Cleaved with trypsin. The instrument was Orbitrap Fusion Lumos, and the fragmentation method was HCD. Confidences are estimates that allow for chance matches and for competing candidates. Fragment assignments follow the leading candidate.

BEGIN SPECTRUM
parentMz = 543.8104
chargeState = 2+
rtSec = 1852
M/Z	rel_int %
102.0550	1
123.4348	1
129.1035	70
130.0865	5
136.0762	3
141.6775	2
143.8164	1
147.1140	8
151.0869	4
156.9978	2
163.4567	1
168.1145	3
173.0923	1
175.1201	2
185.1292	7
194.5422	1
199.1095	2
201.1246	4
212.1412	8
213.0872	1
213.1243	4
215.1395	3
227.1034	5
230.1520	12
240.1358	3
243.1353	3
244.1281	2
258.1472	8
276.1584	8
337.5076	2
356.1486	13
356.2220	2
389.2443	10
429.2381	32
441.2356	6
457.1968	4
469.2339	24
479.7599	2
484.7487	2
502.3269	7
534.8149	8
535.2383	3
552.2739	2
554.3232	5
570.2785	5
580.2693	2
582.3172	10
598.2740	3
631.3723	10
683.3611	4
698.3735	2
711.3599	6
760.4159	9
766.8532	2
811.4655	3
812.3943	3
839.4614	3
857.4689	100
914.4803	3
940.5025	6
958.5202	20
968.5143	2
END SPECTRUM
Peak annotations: y1 +K at 147.1140 | y2 +E at 276.1584 | y3 +I at 389.2443 | y4 +I at 502.3269 | y5 +E at 631.3723 | y6 +Q[Deamidated] at 760.4159 | y7 +P at 857.4689 | y7²⁺ at 429.2381 | y8 +T at 958.5202 | y8²⁺ at 479.7599 | b2 +KT at 230.1520 | b6 at 698.3735 | b7 +I at 811.4655 | b8 +E at 940.5025 | y1-H2O at 129.1035 | y1-NH3 at 130.0865 | y2-H2O at 258.1472 | y7-H2O at 839.4614 | b2-H2O at 212.1412 | b2-NH3 at 213.1243 | TP internal at 199.1095 | EI-CO internal at 215.1395 | PQ[Deamidated] internal at 227.1034 | EI internal at 243.1353 | PQ[Deamidated]E internal at 356.1486 | EII internal at 356.2220 | TPQ[Deamidated]E internal at 457.1968 | PQ[Deamidated]EI internal at 469.2339 | PQ[Deamidated]EII internal at 582.3172 | PQ[Deamidated]EIIE internal at 711.3599 | imm(E) at 102.0550
Putative peptide: KTPQ[Deamidated]EIIEK [0.99]
PTMs: deamidation on Q4
Formula: C48H83N11O17
Monoisotopic mass: 1085.5968 Da
Mass error: +8.6 ppm
Matched intensity: 81%
Backbone bonds with an ion: 8 of 8
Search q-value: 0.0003
Residues the ladder does not order: none